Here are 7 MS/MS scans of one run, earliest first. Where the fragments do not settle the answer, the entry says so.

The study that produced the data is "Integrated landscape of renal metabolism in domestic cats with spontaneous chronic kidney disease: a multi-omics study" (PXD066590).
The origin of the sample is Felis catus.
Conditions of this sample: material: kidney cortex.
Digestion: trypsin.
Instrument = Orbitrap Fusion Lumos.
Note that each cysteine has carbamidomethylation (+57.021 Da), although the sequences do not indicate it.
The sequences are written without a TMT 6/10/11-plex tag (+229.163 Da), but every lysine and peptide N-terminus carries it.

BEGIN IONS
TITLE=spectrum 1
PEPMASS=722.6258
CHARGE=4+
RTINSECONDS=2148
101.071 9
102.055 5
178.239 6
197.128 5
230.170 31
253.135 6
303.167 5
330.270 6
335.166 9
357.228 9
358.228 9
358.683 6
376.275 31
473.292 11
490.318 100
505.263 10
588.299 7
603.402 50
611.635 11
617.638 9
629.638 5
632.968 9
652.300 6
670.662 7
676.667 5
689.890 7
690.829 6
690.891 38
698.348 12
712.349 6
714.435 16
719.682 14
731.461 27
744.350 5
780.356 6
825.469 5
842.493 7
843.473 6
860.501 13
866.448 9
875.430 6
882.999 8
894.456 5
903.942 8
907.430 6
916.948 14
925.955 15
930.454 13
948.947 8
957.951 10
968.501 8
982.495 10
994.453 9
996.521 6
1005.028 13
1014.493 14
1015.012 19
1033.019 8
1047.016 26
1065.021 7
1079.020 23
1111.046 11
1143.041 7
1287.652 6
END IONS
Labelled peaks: 376.275 -> y1 +K, 490.318 -> y2 +N, 603.402 -> y3 +L, 731.461 -> y4 +Q, 860.501 -> y5 +E, 882.999 -> y13^2+, 1005.028 -> y15^2+ +DE, 358.228 -> b1 +Q, 505.263 -> b2 +M(ox), 652.300 -> b3 +M(ox), 780.356 -> b4 +Q, 994.453 -> b6 +VD, 744.350 -> b10^2+, 907.430 -> b13^2+ +PQT, 957.951 -> b14^2+ +T, 1014.493 -> b15^2+ +L, 676.667 -> b15^3+, 1079.020 -> b16^2+ +E, 719.682 -> b16^3+, 1143.041 -> b17^2+ +Q, 473.292 -> y2-NH3, 714.435 -> y4-NH3, 842.493 -> y5-H2O, 843.473 -> y5-NH3, 996.521 -> y15-NH3^2+, 588.299 -> b3-CH4SO, 930.454 -> b6-CH4SO, 948.947 -> b14-H2O^2+, 101.071 -> immonium Q, 102.055 -> immonium E, 230.170 -> tag ion
Leading candidate: QM(ox)M(ox)QVDEHARPQTTLEQLNK
Probability: 99%

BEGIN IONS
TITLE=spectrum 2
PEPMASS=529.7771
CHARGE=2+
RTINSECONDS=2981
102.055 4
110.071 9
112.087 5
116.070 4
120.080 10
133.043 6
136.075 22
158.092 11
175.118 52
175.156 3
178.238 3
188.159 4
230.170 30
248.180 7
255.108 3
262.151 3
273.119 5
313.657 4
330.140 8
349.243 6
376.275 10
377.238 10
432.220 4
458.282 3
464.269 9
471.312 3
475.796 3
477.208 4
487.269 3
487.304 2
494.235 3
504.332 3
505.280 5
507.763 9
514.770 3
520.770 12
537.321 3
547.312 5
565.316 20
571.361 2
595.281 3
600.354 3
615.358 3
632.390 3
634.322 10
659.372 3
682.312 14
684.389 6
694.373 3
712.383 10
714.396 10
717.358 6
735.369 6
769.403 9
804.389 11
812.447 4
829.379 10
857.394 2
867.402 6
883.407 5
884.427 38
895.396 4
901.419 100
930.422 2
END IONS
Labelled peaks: 175.118 -> y1 +R, 494.235 -> y4 +FGD, 595.281 -> y5 +T, 464.269 -> b2 +SF, 565.316 -> b3 +T, 712.383 -> b4 +F, 769.403 -> b5 +G, 884.427 -> b6 +D, 158.092 -> y1-NH3, 273.119 -> y2-NH3, 330.140 -> y3-NH3, 477.208 -> y4-NH3, 694.373 -> b4-H2O, 537.321 -> a3, 684.389 -> a4, 520.770 -> precursor-H2O^2+, 112.087 -> immonium R-NH3, 120.080 -> immonium F, 230.170 -> tag ion
Leading candidate: SFTFGDR
Probability: 75%
Other contenders: something else - 25%

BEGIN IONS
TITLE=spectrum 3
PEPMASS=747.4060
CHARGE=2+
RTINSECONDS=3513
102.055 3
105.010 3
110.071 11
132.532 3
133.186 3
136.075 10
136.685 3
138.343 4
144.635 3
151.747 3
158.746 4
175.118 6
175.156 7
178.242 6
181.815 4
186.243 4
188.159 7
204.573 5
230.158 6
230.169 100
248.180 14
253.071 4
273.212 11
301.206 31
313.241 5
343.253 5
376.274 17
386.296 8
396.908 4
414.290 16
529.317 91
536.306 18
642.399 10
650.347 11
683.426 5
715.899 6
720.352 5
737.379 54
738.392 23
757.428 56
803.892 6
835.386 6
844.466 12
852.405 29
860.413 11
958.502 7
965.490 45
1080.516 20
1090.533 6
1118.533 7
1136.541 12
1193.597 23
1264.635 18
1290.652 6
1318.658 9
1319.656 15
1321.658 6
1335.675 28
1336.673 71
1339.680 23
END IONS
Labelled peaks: 376.274 -> y1 +K, 536.306 -> y2 +C, 650.347 -> y3 +N, 737.379 -> y4 +S, 852.405 -> y5 +D, 965.490 -> y6 +L, 1080.516 -> y7 +D, 1193.597 -> y8 +L, 301.206 -> b1 +A, 414.290 -> b2 +L, 529.317 -> b3 +D, 642.399 -> b4 +L, 757.428 -> b5 +D, 844.466 -> b6 +S, 958.502 -> b7 +N, 1118.533 -> b8 +C, 720.352 -> y4-NH3, 835.386 -> y5-NH3, 273.212 -> a1, 386.296 -> a2, 1090.533 -> a8, 738.392 -> precursor-H2O^2+, 230.169 -> tag ion
Leading candidate: ALDLDSNCK
Probability: 99%

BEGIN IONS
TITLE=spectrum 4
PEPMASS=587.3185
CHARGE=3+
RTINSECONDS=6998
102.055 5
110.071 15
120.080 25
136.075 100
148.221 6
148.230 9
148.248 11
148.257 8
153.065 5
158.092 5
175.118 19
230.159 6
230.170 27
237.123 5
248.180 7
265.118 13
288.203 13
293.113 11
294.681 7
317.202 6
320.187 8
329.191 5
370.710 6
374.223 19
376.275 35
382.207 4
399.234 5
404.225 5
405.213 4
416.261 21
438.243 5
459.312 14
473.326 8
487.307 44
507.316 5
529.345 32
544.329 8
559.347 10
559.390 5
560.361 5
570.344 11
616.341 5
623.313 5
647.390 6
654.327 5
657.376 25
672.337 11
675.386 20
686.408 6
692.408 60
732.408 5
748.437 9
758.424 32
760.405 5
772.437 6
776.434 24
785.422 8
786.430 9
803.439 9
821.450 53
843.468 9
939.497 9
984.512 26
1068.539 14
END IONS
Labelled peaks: 175.118 -> y1 +R, 288.203 -> y2 +L, 416.261 -> y3 +Q, 529.345 -> y4 +L, 692.408 -> y5 +Y, 821.450 -> y6 +E, 984.512 -> y7 +Y, 317.202 -> b1 +S, 374.223 -> b2 +G, 487.307 -> b3 +I, 675.386 -> b5 +TS, 776.434 -> b6 +T, 939.497 -> b7 +Y, 1068.539 -> b8 +E, 158.092 -> y1-NH3, 399.234 -> y3-NH3, 803.439 -> y6-H2O, 570.344 -> b4-H2O, 657.376 -> b5-H2O, 758.424 -> b6-H2O, 459.312 -> a3, 647.390 -> a5, 748.437 -> a6, 237.123 -> internal-TY-CO, 265.118 -> internal-TY, 293.113 -> internal-YE, 405.213 -> internal-YLQ, 102.055 -> immonium E, 136.075 -> immonium Y, 230.170 -> tag ion
Leading candidate: SGITSTYEYLQLR
Probability: 99%

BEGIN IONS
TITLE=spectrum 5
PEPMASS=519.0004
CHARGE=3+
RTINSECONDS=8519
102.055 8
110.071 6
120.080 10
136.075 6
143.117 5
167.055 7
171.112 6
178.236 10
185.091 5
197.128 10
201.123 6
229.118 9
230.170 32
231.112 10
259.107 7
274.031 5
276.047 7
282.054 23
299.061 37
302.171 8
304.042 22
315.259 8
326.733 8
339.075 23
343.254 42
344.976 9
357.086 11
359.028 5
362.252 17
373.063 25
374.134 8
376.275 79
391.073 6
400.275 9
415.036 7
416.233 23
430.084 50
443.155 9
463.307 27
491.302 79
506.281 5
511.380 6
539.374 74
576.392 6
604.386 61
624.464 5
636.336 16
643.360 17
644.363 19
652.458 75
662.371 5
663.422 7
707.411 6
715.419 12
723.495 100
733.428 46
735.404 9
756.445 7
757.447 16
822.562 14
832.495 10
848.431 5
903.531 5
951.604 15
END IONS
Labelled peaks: 376.275 -> y1 +K, 491.302 -> y2 +D, 604.386 -> y3 +L, 733.428 -> y4 +E, 832.495 -> y5 +V, 903.531 -> y6 +A, 343.254 -> b1 +I, 539.374 -> b3 +PV, 652.458 -> b4 +I, 723.495 -> b5 +A, 822.562 -> b6 +V, 951.604 -> b7 +E, 715.419 -> y4-H2O, 315.259 -> a1, 511.380 -> a3, 624.464 -> a4, 143.117 -> internal-AV-CO, 171.112 -> internal-AV, 197.128 -> internal-PV, 201.123 -> internal-VE-CO, 229.118 -> internal-VE, 102.055 -> immonium E, 230.170 -> tag ion
Leading candidate: IPVIAVELDK
Probability: 99%

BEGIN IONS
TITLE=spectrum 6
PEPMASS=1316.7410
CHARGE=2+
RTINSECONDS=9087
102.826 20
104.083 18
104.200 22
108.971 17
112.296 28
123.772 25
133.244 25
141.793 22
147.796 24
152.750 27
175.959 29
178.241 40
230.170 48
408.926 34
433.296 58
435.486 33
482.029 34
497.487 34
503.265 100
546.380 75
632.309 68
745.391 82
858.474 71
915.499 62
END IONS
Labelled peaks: 433.296 -> y2 +GK, 546.380 -> y3 +L, 503.265 -> b3 +GTD, 632.309 -> b4 +E, 745.391 -> b5 +L, 858.474 -> b6 +L, 915.499 -> b7 +G, 230.170 -> tag ion
Leading candidate: GTDELLGVTDQVTIINSTLGK
Probability: 90%

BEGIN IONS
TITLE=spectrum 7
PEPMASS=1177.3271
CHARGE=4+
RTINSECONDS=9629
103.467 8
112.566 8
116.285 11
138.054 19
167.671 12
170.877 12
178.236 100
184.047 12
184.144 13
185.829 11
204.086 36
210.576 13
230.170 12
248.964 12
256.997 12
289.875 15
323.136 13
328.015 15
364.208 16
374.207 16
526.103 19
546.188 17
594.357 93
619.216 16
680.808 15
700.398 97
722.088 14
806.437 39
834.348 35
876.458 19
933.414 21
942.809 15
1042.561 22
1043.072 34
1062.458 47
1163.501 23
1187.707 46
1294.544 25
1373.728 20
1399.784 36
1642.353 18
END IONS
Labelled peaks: 1187.707 -> y8, 594.357 -> y8^2+, 1399.784 -> y10 +PD, 700.398 -> y10^2+, 806.437 -> y12^2+ +PD, 1042.561 -> y16^2+, 834.348 -> b5, 933.414 -> b6 +V, 1062.458 -> b7 +E, 1163.501 -> b8 +T, 1294.544 -> b9 +M, 374.207 -> internal-PLY, 230.170 -> tag ion, 1043.072 -> y16^2+ M+1
Leading candidate: EMDNDVETMQQTIEDLEVASDPLYVPDPDPTKFPVNR
Probability: 90%